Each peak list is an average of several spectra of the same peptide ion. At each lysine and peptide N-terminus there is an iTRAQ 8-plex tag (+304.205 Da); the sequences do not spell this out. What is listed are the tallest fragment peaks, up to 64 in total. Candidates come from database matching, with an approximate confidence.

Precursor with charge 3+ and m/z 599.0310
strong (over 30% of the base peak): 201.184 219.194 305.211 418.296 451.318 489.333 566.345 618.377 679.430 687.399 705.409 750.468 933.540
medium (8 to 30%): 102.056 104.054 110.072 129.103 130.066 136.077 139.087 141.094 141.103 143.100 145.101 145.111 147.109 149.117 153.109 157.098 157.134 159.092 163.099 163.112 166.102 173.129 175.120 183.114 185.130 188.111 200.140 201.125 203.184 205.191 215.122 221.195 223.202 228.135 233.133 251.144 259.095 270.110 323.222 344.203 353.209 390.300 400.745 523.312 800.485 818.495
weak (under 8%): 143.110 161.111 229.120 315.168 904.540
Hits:
1. IAESINIALDK - 0.99
Matched intensity: 43%; Cleavages seen: 9 of 10
Ions assigned:
- 102.056: E immonium
- 305.211: cleaved tag
- 315.168: int SIN
- 390.300: a1
- 418.296: b1
- 451.318: y1
- 489.333: b2
- 566.345: y2
- 618.377: b3
- 679.430: y3
- 687.399: b4-H2O
- 705.409: b4
- 750.468: y4
- 800.485: b5-H2O
- 818.495: b5

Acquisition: Organism of origin: Escherichia coli. The data were collected using HCD fragmentation.